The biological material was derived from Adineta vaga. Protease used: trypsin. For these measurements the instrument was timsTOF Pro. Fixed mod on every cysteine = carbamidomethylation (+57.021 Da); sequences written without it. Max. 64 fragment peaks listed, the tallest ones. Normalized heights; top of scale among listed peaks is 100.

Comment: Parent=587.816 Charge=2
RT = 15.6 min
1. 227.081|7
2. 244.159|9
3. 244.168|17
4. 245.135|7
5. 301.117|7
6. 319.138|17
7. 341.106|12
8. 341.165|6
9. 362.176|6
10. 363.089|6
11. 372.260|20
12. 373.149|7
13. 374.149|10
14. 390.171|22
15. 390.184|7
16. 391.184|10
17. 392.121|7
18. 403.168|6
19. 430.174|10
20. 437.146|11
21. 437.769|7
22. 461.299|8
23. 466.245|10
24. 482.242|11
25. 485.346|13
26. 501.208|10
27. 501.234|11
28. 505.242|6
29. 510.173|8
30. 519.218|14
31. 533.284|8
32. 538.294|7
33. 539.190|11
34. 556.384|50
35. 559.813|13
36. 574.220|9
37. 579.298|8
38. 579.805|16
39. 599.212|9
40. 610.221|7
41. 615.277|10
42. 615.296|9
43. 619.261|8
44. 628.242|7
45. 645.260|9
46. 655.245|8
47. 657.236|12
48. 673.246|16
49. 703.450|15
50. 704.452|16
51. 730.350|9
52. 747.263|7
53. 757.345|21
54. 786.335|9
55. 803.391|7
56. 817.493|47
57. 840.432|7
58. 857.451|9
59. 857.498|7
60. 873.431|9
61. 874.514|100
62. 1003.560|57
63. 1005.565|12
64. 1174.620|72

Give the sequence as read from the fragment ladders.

For precursor m/z 587.816 and charge 2+: neutral mass 1173.617 Da.

y ladder (C-terminus first), start = water + proton (19.018):
y2 244.168: +225.150 = maybe K + P; order not shown
y3 372.260: +128.092 = K
y4 485.346: +113.086 = L/I
y5 556.384: +71.038 = A
y6 703.450: +147.066 = F
y7 817.493: +114.043 = N
y8 874.514: +57.021 = G
y9 1003.560: +129.046 = E
Step from the final y ion to the whole peptide (MH+): 171.06 = maybe G + N; order not shown

These singly charged ions give only part of the sequence: <171.06>EGNFALK<225.150>. L is written for L/I.

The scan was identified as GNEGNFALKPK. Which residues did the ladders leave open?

GN accounts for the 171.06 gap (calc. 171.064).
PK accounts for the 225.150 gap (calc. 225.148).
Whole peptide: calculated 1173.614 Da, measured 1173.617.

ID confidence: 0.99
Assigned peaks: y2 244.168, b3 301.117, GNF internal 319.138, b4-NH3 341.106, y3 372.260, y8++ 437.769, y4 485.346, y5 556.384, prec-NH3++ 579.298, b7-NH3 673.246, y6 703.450, b8-NH3 786.335, y7 817.493, y8-NH3 857.498, y8 874.514, y9 1003.560, prec 1174.620